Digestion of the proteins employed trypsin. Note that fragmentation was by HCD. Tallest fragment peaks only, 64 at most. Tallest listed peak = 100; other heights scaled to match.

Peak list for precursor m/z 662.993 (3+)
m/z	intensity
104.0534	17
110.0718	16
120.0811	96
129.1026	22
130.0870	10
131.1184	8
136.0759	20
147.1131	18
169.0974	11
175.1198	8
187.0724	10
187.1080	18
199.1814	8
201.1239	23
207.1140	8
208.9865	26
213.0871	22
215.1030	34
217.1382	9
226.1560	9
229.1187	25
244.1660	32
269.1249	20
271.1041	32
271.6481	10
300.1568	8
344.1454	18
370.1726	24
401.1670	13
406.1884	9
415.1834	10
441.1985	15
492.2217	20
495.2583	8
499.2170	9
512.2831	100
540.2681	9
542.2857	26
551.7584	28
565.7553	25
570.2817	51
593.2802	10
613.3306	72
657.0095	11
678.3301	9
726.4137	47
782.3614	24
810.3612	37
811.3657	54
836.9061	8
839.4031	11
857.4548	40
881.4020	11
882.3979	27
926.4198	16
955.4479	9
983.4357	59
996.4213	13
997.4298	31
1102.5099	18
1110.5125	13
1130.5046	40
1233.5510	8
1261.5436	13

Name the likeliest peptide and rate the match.
1. PRC[+57.0215]GVPDSGGFMLTPGNPK - high, 99%

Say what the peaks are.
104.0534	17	imm. M
110.0718	16	unknown
120.0811	96	imm. F
129.1026	22	y1-H2O+
130.0870	10	y1-NH3+
131.1184	8	unknown
136.0759	20	unknown
147.1131	18	y1+
169.0974	11	unknown
175.1198	8	unknown
187.0724	10	unknown
187.1080	18	unknown
199.1814	8	unknown
201.1239	23	unknown
207.1140	8	unknown
208.9865	26	unknown
213.0871	22	internal-PD
215.1030	34	unknown
217.1382	9	unknown
226.1560	9	y2-H2O+
229.1187	25	unknown
244.1660	32	y2+
269.1249	20	internal-PGN
271.1041	32	unknown
271.6481	10	unknown
300.1568	8	unknown
344.1454	18	unknown
370.1726	24	internal-TPGN
401.1670	13	unknown
406.1884	9	unknown
415.1834	10	unknown
441.1985	15	unknown
492.2217	20	b10++
495.2583	8	y5-NH3+
499.2170	9	unknown
512.2831	100	y5+
540.2681	9	unknown
542.2857	26	a5+
551.7584	28	unknown
565.7553	25	b11++
570.2817	51	b5+
593.2802	10	unknown
613.3306	72	y6+
657.0095	11	unknown
678.3301	9	unknown
726.4137	47	y7+
782.3614	24	b7+
810.3612	37	unknown
811.3657	54	unknown
836.9061	8	unknown
839.4031	11	unknown
857.4548	40	y8+
881.4020	11	unknown
882.3979	27	unknown
926.4198	16	b9+
955.4479	9	a10+
983.4357	59	b10+
996.4213	13	unknown
997.4298	31	unknown
1102.5099	18	a11+
1110.5125	13	unknown
1130.5046	40	b11+
1233.5510	8	a12+
1261.5436	13	b12+

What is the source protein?
Neutrophil collagenase (MMP8, P22894), residues 89 to 107.

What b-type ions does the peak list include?
b5, b7, b9, b10, b11 and b12.